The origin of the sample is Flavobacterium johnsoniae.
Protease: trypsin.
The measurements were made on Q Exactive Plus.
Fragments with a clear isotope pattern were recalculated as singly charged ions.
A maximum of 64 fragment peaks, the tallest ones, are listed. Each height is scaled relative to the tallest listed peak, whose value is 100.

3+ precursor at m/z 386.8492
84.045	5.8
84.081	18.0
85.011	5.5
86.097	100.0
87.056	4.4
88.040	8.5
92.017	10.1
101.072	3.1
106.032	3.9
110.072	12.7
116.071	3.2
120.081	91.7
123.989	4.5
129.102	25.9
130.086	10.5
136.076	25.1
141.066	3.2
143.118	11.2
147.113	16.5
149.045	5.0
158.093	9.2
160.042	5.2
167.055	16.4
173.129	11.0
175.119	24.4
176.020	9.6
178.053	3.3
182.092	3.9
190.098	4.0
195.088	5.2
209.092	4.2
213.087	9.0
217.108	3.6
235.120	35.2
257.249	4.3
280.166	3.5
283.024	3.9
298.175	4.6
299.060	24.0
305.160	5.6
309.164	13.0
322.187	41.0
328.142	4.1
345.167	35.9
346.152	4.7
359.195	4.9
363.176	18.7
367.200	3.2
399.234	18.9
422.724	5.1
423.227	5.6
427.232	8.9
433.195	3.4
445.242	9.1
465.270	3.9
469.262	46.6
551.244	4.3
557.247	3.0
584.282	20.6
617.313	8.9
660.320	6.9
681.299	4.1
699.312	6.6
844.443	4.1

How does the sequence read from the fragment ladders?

The precursor sits at m/z 386.8492 with charge 3+, so the neutral mass is 1157.526 Da.

Take water plus a proton (19.018) as the start and read the y series from the C-terminus:
y1 175.119: +156.101 = R
y2 322.187: +147.068 = F
y3 469.262: +147.075 = F
y4 584.282: +115.020 = D
y5 699.312: +115.030 = D
From: last y ion; to: whole peptide (MH+); difference: 459.22 = a stretch of undetermined residues

b ions read from the N-terminal end; the starting point is a proton (1.007):
b2 235.120: +234.113 = possibly A + Y, or F + S, or H + P
b3 363.176: +128.056 = Q

The complement of y 699.312 lies 97.05 from b 363.176: P

These steps get as far as (234.113 Da)QPDDFFR, leaving the gaps open.

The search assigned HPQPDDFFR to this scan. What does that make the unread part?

HP weighs 234.112, for the gap of 234.113.
Whole peptide: calculated 1157.525 Da, measured 1157.526.

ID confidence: 99%
Fragment annotation: 84.045 is imm(Q-NH3) | 88.040 is imm(D) | 101.072 is imm(Q) | 110.072 is imm(H) | 120.081 is imm(F) | 158.093 is y1-NH3+ | 175.119 is y1+ | 182.092 is b3++ | 213.087 is internal PD | 217.108 is b2-H2O+ | 235.120 is b2+ | 305.160 is y2-NH3+ | 322.187 is y2+ | 345.167 is b3-H2O+ | 346.152 is b3-NH3+ | 363.176 is b3+ | 469.262 is y3+ | 557.247 is b5-H2O+ | 584.282 is y4+ | 681.299 is y5-H2O+ | 699.312 is y5+